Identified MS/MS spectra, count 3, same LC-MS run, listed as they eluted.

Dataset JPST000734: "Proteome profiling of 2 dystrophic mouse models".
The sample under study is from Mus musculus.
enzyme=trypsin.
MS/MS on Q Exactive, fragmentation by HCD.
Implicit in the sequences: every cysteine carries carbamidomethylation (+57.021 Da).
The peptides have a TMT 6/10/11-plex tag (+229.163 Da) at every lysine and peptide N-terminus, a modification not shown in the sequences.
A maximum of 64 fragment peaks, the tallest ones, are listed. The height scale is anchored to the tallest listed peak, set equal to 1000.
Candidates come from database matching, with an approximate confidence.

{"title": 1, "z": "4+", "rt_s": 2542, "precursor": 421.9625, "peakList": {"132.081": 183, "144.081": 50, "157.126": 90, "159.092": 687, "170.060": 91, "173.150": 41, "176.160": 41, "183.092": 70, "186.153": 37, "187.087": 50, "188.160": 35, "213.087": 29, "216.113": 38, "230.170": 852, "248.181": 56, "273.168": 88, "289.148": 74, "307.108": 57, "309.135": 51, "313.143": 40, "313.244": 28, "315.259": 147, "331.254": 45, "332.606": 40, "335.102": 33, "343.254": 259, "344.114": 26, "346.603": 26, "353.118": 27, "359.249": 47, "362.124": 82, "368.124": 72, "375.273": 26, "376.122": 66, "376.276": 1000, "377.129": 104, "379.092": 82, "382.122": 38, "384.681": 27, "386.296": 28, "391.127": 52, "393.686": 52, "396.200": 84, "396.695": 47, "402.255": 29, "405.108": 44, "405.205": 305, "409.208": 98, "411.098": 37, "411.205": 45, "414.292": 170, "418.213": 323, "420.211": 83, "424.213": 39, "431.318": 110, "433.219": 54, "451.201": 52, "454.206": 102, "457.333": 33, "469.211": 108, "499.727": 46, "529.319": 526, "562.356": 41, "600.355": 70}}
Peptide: IADASPDEGWK, carrying a calcium ion in place of two protons (+37.947 Da) at an undetermined site - 90%
Peak annotations: 376.28 y1 | 562.36 y2 | 393.69 y4^2 | 451.20 y5^2 | 499.73 y6^2 | 343.25 b1 | 414.29 b2 | 529.32 b3 | 600.36 b4 | 359.25 y1-17 | 273.17 y2-17^2 | 384.68 y4-18^2 | 315.26 a1 | 386.30 a2 | 213.09 PD internal | 411.10 E[+37.9469]GW internal | 159.09 immonium W | 230.17 tag ion

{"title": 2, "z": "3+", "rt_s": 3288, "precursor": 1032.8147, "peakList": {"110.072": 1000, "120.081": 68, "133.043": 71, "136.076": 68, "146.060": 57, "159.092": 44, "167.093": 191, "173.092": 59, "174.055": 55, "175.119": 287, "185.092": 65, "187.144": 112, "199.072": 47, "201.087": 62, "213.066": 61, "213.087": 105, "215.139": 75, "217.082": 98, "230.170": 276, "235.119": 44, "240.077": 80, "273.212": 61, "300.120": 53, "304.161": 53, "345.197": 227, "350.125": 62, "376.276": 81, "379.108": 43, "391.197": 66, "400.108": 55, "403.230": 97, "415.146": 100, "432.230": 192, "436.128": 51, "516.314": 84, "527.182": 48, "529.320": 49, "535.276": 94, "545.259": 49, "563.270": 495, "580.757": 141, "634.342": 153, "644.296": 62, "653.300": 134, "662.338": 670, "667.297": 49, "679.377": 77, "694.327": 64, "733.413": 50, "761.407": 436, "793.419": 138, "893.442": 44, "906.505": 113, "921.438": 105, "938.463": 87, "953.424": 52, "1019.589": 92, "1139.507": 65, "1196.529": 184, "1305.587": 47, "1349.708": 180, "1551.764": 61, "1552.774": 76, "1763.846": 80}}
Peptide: DSMVVCW[+31.9898]GHPDSDGGSEIINYIVER - 90%
PTMs: dioxidation on W7
Calculated monoisotopic mass: 3095.4167 Da
Precursor mass error: +1.8 ppm
Peak annotations: 175.12 y1 | 304.16 y2 | 403.23 y3 | 516.31 y4 | 679.38 y5 | 793.42 y6 | 906.51 y7 | 1019.59 y8 | 1349.71 y12 | 1551.76 y14 | 1763.85 y16 | 345.20 b1 | 432.23 b2 | 563.27 b3 | 662.34 b4 | 761.41 b5 | 921.44 b6 | 1139.51 b7 | 1196.53 b8 | 667.30 b9^2 | 545.26 b3-18 | 535.28 a3 | 634.34 a4 | 733.41 a5 | 893.44 a6 | 185.09 PD-28 internal | 199.07 SE-18 internal | 213.09 PD internal | 217.08 SE internal | 235.12 HP internal | 300.12 PDS internal | 379.11 CW[+31.9898] internal | 391.20 INY internal | 415.15 PDSD internal | 436.13 CW[+31.9898]G internal | 110.07 immonium H | 133.04 immonium C(cam) | 136.08 immonium Y | 159.09 immonium W | 230.17 tag ion | 1552.77 y14 isotope

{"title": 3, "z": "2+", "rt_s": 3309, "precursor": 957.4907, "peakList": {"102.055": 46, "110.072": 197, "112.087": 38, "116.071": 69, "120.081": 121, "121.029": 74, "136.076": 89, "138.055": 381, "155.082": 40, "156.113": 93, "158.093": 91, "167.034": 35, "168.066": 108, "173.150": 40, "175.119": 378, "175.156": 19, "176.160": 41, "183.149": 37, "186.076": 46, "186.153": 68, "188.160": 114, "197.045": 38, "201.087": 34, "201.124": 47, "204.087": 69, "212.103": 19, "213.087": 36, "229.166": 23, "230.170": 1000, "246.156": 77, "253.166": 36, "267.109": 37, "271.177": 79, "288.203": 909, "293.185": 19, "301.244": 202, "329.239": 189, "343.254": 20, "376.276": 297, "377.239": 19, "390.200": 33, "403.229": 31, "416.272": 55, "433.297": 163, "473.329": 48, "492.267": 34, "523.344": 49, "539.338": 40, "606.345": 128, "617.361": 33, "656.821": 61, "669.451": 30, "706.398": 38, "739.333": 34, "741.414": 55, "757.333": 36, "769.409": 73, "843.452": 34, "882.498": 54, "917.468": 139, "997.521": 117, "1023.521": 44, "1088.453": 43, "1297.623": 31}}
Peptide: VSW[+3.9949]YLDGNEITDLR - 90%
PTMs: oxidation to kynurenine on W3
Calculated monoisotopic mass: 1912.9733 Da
Precursor mass error: -3.4 ppm
Peak annotations: 175.12 y1 | 288.20 y2 | 403.23 y3 | 617.36 y5 | 917.47 y8 | 329.24 b1 | 416.27 b2 | 606.35 b3 | 769.41 b4 | 882.50 b5 | 997.52 b6 | 1297.62 b9 | 158.09 y1-17 | 271.18 y2-17 | 301.24 a1 | 741.41 a4 | 102.06 immonium E | 112.09 immonium R-17 | 136.08 immonium Y | 230.17 tag ion